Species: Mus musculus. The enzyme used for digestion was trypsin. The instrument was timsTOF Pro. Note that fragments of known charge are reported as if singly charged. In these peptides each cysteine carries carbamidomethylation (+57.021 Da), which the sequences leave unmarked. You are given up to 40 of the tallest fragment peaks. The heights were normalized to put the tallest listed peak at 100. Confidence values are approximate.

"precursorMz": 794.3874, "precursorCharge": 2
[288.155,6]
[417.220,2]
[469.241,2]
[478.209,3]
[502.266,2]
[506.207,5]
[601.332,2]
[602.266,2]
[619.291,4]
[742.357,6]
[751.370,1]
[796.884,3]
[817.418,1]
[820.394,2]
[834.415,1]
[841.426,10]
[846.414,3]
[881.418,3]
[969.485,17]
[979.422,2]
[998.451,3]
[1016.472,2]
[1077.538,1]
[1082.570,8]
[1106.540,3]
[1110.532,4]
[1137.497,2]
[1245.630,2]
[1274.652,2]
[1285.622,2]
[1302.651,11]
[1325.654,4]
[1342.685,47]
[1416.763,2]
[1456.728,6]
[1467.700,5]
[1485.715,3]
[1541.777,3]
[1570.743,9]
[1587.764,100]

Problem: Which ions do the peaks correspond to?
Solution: y3 = 417.220, y6 = 742.357, y7 = 841.426, y8 = 969.485, y9 = 1082.570, y10 = 1245.630, y11 = 1342.685, y12 = 1456.728, b4 = 506.207, b5 = 619.291, b7 = 846.414, y11-NH3 = 1325.654, b5-NH3 = 602.266, a4 = 478.209, p = 1587.764, VTS internal = 288.155, PYIQ internal = 502.266, PYIQV internal = 601.332

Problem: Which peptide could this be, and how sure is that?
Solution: MNPYIQVTSHQNR - 99%

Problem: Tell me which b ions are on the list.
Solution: b4, b5 and b7.

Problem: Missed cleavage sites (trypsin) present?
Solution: Zero missed sites.

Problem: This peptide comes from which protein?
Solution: Ubiquitin-like modifier-activating enzyme 1 (Uba1, Q02053), residues 539 to 551.

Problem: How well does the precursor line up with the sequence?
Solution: m/z (calc) = 794.3885; error = -1.3 ppm.